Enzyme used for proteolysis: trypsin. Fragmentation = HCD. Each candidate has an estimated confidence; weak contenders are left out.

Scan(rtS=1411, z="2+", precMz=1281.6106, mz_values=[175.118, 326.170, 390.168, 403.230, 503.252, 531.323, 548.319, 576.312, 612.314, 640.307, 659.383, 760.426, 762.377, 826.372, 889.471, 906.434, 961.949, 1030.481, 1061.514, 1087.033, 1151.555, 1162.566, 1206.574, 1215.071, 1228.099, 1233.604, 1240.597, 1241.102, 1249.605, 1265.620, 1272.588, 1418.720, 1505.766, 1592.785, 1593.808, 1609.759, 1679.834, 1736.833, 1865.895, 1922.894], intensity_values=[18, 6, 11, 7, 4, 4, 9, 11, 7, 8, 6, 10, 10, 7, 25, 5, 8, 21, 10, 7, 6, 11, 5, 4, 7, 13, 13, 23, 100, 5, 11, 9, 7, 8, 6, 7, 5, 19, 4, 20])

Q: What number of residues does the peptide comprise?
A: 25 residues in total.

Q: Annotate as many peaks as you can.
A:
175.12  y1 +R
403.23  y3 +VE
531.32  y4 +K
659.38  y6 +GA
760.43  y7 +T
889.47  y8 +E
1061.51  y10 +GD
1162.57  y11 +T
1233.60  y12 +A
1418.72  y14 +GK
1505.77  y15 +S
1592.79  y16 +S
1679.83  y17 +S
1736.83  y18 +G
1865.90  y19 +E
1922.89  y20 +G
961.95  y20^2
1030.48  y21^2 +H
1087.03  y22^2 +L
1151.56  y23^2 +E
390.17  b3 +LM[+15.9949]E
503.25  b4 +L
640.31  b5 +H
826.37  b7 +GE
326.17  b3-CH4SO
576.31  b5-CH4SO
762.38  b7-CH4SO
906.43  b9-CH4SO
612.31  a5
1249.61  parent-CH4SO^2
1272.59  parent-H2O^2

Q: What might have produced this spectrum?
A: LM[+15.9949]ELHGEGSSSGKATGDETGAKVER
Probability correct: 99%

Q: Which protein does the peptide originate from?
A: Small ribosomal subunit protein eS1 (RPS3A, P61247), residues 228 to 252.

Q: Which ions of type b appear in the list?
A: b3, b4, b5 and b7.

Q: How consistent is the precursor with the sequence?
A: The theoretical value, m/z 1281.6087, yields a relative error of +1.5 ppm.

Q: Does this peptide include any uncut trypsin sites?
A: 2 (after K13 and K22).